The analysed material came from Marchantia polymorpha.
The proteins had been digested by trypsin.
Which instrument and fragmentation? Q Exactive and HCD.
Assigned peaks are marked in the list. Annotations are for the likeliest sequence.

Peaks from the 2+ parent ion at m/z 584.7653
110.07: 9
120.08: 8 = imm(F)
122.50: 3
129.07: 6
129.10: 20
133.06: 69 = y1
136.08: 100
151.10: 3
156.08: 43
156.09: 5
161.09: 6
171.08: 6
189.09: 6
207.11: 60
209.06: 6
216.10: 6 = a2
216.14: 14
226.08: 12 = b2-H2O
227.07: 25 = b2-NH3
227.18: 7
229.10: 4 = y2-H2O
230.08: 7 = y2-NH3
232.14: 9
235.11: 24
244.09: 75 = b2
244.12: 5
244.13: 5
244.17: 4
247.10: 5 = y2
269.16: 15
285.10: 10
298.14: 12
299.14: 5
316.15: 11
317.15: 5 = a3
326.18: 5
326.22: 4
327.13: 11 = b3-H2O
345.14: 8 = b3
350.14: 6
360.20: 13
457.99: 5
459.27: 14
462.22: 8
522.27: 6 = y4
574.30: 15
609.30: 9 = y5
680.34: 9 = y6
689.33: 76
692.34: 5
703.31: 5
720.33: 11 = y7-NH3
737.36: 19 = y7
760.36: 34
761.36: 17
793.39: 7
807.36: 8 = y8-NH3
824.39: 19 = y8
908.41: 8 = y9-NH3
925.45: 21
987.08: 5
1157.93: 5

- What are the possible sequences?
  DQTSGASKFNN (prob. 0.99)

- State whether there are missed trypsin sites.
  The count is 1, after K8.

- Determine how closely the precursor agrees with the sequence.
  The deviation from the calculated m/z of 584.7651 is +0.4 ppm.

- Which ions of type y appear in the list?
  y1, y2, y4, y5, y6, y7 and y8.

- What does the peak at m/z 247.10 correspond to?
  The identity of the m/z 247.10 peak is y2: the last 2 residues (NN), charge 1+.